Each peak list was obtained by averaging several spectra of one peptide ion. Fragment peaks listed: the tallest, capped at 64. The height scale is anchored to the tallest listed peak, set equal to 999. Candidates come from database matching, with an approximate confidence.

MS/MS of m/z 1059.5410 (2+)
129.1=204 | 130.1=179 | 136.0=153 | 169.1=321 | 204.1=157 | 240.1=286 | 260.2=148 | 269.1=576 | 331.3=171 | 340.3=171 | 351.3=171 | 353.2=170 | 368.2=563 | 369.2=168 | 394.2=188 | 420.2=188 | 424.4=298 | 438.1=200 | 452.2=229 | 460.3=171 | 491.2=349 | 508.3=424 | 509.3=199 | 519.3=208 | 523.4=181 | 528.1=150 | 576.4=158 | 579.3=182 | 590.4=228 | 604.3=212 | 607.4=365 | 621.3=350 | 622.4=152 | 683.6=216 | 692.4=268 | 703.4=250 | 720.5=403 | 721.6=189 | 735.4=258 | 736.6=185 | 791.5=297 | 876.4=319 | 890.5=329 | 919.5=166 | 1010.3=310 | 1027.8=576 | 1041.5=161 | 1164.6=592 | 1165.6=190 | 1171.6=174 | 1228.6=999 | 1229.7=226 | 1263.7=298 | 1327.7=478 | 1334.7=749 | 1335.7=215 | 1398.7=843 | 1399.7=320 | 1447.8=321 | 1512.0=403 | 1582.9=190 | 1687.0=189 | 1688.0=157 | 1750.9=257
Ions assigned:
y2 +LK 260.2
y3 +A 331.3
y4 +E 460.3
y7 +SST 735.4
y11 1171.6
y12 +G 1228.6
y13 +V 1327.7
y14 +A 1398.7
y15 +I 1512.0
y16 +A 1582.9
y18 +PA 1750.9
y18(2+) 876.4
y21(2+) +PGN 1010.3
b4 368.2
b7 +PAA 607.4
b8 +I 720.5
b9 +A 791.5
b10 +V 890.5
y1-H2O 129.1
b4-NH3 351.3
b6-NH3 519.3
b7-NH3 590.4
b8-NH3 703.4
a2 169.1
a4 340.3
a6 508.3
a7 579.3
a8 692.4
b4 iso1 369.2
b8 iso1 721.6
y12 iso1 1229.7
y14 iso1 1399.7
Interpretation: VPGNPAAIAVGSTTM[Oxidation]SSTEALK (99%)
PTMs: oxidation on M15
Cleavages seen: 12 of 21

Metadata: The sample was obtained from Zea mays. MS/MS fragmentation: HCD. Fragment tolerance: 0.5 m/z.